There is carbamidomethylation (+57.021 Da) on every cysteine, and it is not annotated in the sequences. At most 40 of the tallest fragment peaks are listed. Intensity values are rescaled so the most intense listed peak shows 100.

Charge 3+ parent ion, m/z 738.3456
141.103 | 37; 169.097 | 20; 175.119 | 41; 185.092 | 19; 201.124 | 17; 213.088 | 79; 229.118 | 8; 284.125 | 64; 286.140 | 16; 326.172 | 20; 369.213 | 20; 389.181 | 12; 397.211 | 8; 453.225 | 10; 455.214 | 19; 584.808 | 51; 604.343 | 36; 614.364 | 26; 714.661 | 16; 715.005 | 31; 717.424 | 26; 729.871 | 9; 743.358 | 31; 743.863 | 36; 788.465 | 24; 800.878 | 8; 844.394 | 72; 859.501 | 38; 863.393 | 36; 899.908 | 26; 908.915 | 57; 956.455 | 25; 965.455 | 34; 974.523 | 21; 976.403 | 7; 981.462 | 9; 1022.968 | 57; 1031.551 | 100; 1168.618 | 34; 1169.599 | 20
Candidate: APDLESDGEMHGDAALSQTLR
Confidence: 99%
Modifications: none; Elemental formula: C90H145N27O36S; Mass error: +3.8 ppm; Backbone bonds with an ion: 15 of 20; Species: Brucella abortus; Neutral mass: 2212.015 Da; Residues the ladder does not order: G8-M10, S17-L20
Fragment ions: y1 = 175.119, y5 = 604.343, y6 = 717.424, y7 = 788.465, y8 = 859.501, y9 = 974.523, y10 = 1031.551, y11 = 1168.618, y11²⁺ = 584.808, y14²⁺ = 743.358, y15²⁺ = 800.878, y16²⁺ = 844.394, y17²⁺ = 908.915, y18²⁺ = 965.455, y19²⁺ = 1022.968, y20³⁺ = 714.661, b2 = 169.097, b3 = 284.125, b4 = 397.211, y17-H2O²⁺ = 899.908, y18-H2O²⁺ = 956.455, a2 = 141.103, a4 = 369.213, internal-PD-CO = 185.092, internal-LS = 201.124, internal-PD = 213.088, internal-DL = 229.118, internal-PDL = 326.172, internal-PDLE = 455.214, y14²⁺ M+1 = 743.863

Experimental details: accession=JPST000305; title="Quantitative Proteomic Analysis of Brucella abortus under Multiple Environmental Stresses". Sample organism: Brucella abortus. Protein digestion was performed with trypsin. Recorded on Q Exactive.